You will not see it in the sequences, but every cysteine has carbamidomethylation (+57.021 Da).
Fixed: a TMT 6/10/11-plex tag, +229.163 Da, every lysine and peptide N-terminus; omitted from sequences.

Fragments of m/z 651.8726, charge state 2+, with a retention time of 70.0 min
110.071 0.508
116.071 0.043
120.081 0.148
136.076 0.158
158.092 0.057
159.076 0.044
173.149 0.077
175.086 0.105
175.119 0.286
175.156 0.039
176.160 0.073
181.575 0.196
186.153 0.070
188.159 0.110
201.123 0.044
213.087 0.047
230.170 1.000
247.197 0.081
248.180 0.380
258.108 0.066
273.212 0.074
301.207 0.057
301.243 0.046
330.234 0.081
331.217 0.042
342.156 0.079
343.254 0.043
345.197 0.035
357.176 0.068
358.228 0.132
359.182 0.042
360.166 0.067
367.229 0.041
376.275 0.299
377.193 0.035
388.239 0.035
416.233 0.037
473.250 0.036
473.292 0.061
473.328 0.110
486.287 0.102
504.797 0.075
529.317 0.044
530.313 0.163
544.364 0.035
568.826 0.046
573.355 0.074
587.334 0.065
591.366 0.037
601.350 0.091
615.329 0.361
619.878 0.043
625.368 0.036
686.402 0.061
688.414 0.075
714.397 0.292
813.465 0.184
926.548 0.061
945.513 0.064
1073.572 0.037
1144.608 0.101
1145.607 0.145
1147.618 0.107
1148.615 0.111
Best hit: QQEVVLW[Oxidation]R
Confidence in the match: 90%
Mods: oxidation on W7 | Precursor mass error: +0.9 ppm | Bond coverage: 7 of 7 | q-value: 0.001 | Source protein: Vacuolar protein sorting-associated protein 26B (Vps26b, Q8C0E2) | Location: 287-294 | Taxon: Mus musculus
Explained peaks:
110.071 0.508 n/a
116.071 0.043 n/a
120.081 0.148 n/a
136.076 0.158 n/a
158.092 0.057 y(1)-NH3
159.076 0.044 n/a
173.149 0.077 n/a
175.086 0.105 n/a
175.119 0.286 y(1)
175.156 0.039 n/a
176.160 0.073 n/a
181.575 0.196 n/a
186.153 0.070 n/a
188.159 0.110 n/a
201.123 0.044 n/a
213.087 0.047 n/a
230.170 1.000 cleaved tag
247.197 0.081 n/a
248.180 0.380 n/a
258.108 0.066 n/a
273.212 0.074 n/a
301.207 0.057 n/a
301.243 0.046 n/a
330.234 0.081 a(1)
331.217 0.042 n/a
342.156 0.079 n/a
343.254 0.043 n/a
345.197 0.035 n/a
357.176 0.068 int(QEV)
358.228 0.132 b(1)
359.182 0.042 y(2)-H2O
360.166 0.067 y(2)-NH3
367.229 0.041 n/a
376.275 0.299 n/a
377.193 0.035 y(2)
388.239 0.035 n/a
416.233 0.037 n/a
473.250 0.036 y(3)-NH3
473.292 0.061 n/a
473.328 0.110 n/a
486.287 0.102 b(2)
504.797 0.075 n/a
529.317 0.044 n/a
530.313 0.163 n/a
544.364 0.035 n/a
568.826 0.046 n/a
573.355 0.074 n/a
587.334 0.065 a(3)
591.366 0.037 n/a
601.350 0.091 n/a
615.329 0.361 b(3)
619.878 0.043 n/a
625.368 0.036 n/a
686.402 0.061 a(4)
688.414 0.075 y(5)
714.397 0.292 b(4)
813.465 0.184 b(5)
926.548 0.061 b(6)
945.513 0.064 y(7)
1073.572 0.037 n/a
1144.608 0.101 n/a
1145.607 0.145 n/a
1147.618 0.107 n/a
1148.615 0.111 n/a

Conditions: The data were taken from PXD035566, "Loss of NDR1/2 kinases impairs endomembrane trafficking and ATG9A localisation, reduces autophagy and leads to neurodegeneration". The sample was obtained from Mus musculus. Sample details: strain: C57BL/6J background; material: hippocampus; time: postnatal day 20; extract: total proteome (phospho-enrichment flow-through), high-pH reversed-phase fraction; tmt mix: 5 control and 5 Ndr1/2 double knockout hippocampi; fraction: high-pH fraction 4. Protease: trypsin. Spectra from Orbitrap Eclipse, fragmentation method HCD.